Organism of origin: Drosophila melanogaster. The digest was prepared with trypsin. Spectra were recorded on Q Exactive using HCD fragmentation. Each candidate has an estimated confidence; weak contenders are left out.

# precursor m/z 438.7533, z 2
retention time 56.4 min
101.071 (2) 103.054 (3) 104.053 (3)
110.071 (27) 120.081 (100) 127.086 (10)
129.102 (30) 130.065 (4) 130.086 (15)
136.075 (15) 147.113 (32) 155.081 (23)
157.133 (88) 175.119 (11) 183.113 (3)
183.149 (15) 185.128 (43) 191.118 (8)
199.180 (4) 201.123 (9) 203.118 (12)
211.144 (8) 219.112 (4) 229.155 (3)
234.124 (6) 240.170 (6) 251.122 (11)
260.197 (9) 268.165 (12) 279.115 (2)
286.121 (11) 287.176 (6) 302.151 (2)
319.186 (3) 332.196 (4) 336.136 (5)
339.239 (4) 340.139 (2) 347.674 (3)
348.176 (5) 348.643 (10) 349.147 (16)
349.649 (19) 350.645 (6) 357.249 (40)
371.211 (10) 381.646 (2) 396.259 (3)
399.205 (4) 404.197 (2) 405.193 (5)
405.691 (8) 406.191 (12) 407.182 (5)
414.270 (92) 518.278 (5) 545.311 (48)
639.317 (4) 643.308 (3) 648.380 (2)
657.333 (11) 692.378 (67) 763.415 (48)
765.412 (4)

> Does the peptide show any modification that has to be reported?
No reportable modification.

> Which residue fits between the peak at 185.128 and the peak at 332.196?
Subtraction gives 147.068, which matches the residue mass of phenylalanine (F) (147.068).

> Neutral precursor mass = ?
Mass (neutral) 875.492 Da, computed as (m/z − 1.00728) × 2.

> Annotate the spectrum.
147.11 is y_1 +K, 260.20 is y_2 +L, 357.25 is y_3 +P, 414.27 is y_4 +G, 545.31 is y_5 +M, 692.38 is y_6 +F, 763.42 is y_7 +A, 185.13 is b_2 +LA, 332.20 is b_3 +F, 129.10 is y_1-H2O, 130.09 is y_1-NH3, 339.24 is y_3-H2O, 396.26 is y_4-H2O, 157.13 is a_2, 127.09 is int GP-CO, 155.08 is int GP, 183.15 is int PL-CO, 191.12 is int AF-CO, 211.14 is int PL, 219.11 is int AF, 251.12 is int FM-CO, 268.17 is int GPL, 279.12 is int FM, 286.12 is int MGP, 336.14 is int FMG, 399.21 is int MGPL, 104.05 is Imm-M, 120.08 is Imm-F

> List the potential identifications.
LAFMGPLK
P(correct): 0.99

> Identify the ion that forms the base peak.
Ion: Imm-F. m/z: 120.081. Corresponds to the immonium ion of phenylalanine.